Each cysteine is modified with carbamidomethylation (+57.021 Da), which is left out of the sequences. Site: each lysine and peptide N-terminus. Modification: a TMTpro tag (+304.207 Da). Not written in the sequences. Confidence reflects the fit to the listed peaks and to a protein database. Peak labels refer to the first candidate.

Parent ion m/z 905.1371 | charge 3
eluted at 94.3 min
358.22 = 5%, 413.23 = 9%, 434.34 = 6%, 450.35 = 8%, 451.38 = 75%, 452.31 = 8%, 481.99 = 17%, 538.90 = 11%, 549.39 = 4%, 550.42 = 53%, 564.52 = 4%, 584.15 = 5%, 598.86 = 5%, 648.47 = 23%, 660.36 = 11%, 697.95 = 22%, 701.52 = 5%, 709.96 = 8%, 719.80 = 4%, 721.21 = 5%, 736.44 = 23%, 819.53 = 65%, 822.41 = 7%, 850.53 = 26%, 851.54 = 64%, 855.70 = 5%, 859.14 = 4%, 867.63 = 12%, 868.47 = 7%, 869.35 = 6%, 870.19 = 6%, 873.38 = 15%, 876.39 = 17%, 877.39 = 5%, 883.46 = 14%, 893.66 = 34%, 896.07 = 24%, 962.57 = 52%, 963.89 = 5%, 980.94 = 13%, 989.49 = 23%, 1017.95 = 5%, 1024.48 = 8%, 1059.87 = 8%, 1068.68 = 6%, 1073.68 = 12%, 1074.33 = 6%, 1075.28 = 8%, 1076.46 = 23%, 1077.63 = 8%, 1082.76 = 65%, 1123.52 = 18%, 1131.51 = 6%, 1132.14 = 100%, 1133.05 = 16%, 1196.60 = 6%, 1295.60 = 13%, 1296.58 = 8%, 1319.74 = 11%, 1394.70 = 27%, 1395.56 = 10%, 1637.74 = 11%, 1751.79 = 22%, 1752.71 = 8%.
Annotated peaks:
y1 451.38
y2 550.42
y3 736.44
y5 962.57
y5^2 481.99
y6 1076.46
y6^2 538.90
y8 1319.74
y8^2 660.36
y9^2 709.96
y13^2 896.07
b4 822.41
b6 1024.48
b8 1196.60
b8^2 598.86
b9 1295.60
b9^2 648.47
b10 1394.70
b10^2 697.95
b12 1637.74
b12^2 819.53
b13 1751.79
b13^2 876.39
b15^2 989.49
b16^2 1082.76
b17^2 1132.14
y17-H2O^2 1131.51
b13-H2O^2 867.63
b16-H2O^2 1073.68
b15-H2O^2 or b15-NH3^2 980.94
b17-H2O^2 or b17-NH3^2 1123.52
y1 M+1 452.31
y6 M+1 1077.63
b9 M+1 1296.58
b10 M+1 1395.56
b13 M+1 1752.71
Top candidate: EWTTTTGDVVNENPEWVK (99%)
Mass error: +0.1 ppm; Intensity explained: 74%; Cleavages seen: 11 of 17; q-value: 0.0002; Protein: Soluble calcium-activated nucleotidase 1 (CANT1, Q8WVQ1); Position in protein: 232-249; Stretches of unproven order: E1-T4, G7-D8, N11-E12, P14-E15

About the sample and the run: In terms of species, the sample is from Homo sapiens. Recorded for this sample: material: cultured cells; health: pancreatic ductal adenocarcinoma (KRAS mutant); extract: total peptides (global proteome); multiplexed conditions: SCH772984 1 uM vs vehicle (DMSO), 1 h and 24 h; fraction: 16. Protein digestion was performed with trypsin. Tandem mass spectra were obtained on Orbitrap Fusion Lumos by means of CID fragmentation. Fragments were measured at unit resolution, so match them within 0.5 m/z.